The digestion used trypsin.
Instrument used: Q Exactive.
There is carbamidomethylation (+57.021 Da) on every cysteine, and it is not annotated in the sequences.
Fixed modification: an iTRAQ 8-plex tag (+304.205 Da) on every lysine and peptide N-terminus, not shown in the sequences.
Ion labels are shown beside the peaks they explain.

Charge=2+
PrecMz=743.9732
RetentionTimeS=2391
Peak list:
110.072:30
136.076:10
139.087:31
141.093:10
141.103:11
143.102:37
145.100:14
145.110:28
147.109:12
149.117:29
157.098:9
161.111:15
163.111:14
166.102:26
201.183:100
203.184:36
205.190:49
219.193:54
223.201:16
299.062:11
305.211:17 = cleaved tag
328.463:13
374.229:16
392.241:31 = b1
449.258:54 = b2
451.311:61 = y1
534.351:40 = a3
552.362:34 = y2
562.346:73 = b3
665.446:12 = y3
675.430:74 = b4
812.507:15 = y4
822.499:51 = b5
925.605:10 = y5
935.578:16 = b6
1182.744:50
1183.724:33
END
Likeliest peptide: SGIIFITK (very high)
Calculated mass: 1485.9380 Da | Bonds covered: 7 of 7